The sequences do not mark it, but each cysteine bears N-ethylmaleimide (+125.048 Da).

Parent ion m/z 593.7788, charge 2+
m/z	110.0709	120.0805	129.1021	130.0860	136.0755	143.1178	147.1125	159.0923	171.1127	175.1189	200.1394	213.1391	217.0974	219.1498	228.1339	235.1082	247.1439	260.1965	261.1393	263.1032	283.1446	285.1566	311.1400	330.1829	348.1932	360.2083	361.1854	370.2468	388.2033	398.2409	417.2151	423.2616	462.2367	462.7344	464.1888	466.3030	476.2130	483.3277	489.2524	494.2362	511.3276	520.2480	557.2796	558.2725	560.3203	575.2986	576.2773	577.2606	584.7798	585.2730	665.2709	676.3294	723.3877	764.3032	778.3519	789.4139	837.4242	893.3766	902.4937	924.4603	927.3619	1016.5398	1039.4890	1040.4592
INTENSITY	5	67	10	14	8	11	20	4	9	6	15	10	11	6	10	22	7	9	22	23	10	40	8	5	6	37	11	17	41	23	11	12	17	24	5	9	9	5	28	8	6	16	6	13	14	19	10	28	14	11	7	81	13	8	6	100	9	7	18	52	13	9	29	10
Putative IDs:
1. FDSNYHYIK [99%]
Mods: none; Mass error: -2.0 ppm; Neutral mass: 1185.543 Da; Residues whose order the peaks leave open: none
Ion assignments: 120.08 imm(F) | 924.46 y7 | 1039.49 y8 | 462.73 y7^2 | 263.10 b2 | 235.11 a2 | 147.11 y1 | 520.25 y8^2 | 584.78 precursor-H2O^2 | 560.32 y4 | 130.09 y1-NH3 | 723.39 y5 | 927.36 b7 | 423.26 y3 | 585.27 precursor-NH3^2 | 129.10 y1-H2O | 1040.46 b8 | 260.20 y2 | 837.42 y6 | 764.30 b6 | 136.08 imm(Y) | 464.19 b7^2 | 110.07 imm(H)

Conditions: The study's record names Yarrowia lipolytica and Rhodotorula toruloides. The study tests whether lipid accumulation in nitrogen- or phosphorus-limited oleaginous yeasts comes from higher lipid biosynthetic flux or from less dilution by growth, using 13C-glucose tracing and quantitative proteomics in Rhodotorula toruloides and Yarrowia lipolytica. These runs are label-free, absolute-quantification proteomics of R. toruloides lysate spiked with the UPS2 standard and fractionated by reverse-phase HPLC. Recorded for this sample: strain: IFO0880; material: cells; method: label-free data-dependent acquisition, Orbitrap Fusion Lumos. Proteins were subjected to digestion with trypsin. Fragmentation type: HCD.